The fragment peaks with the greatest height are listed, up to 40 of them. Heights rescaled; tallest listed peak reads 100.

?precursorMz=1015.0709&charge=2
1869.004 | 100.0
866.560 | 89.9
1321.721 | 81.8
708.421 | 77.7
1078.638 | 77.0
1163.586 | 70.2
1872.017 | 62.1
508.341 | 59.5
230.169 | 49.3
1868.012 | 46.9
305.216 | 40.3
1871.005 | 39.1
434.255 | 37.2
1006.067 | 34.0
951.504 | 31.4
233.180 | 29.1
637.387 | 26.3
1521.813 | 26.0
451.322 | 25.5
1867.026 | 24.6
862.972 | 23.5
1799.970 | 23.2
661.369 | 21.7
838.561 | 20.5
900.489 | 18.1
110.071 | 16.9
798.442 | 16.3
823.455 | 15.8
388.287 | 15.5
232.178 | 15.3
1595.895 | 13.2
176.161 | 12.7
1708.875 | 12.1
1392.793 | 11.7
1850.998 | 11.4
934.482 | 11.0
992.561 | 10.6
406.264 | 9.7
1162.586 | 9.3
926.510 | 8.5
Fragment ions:
451.322,y1
508.341,y2
637.387,y3
708.421,y4
823.455,y5
951.504,y6
1163.586,y8
1595.895,y9
798.442,y9(2+)
434.255,b1
866.560,b2
1078.638,b4
1321.721,b6
661.369,b6(2+)
1521.813,b8
934.482,y6-NH3
406.264,a1
838.561,a2
1006.067,precursor-H2O(2+)
305.216,whole tag
Ranking: {"[TMTpro]-EK[TMTpro]PDQDAEGK[TMTpro]": "99%"}
Mods: a TMTpro tag on the N-terminus, a TMTpro tag on K2 and a TMTpro tag on K10; Cleavages seen: 8 of 9; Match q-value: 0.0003; Protein match: Brain acid soluble protein 1 (BASP1, P80723); Residues: 56-65; Protein's organism: Homo sapiens

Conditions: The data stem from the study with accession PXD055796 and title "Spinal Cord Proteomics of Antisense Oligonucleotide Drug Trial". The sample analysed here came from Homo sapiens. Digestion protease: trypsin. The instrument was Orbitrap Astral, and the fragmentation method was HCD.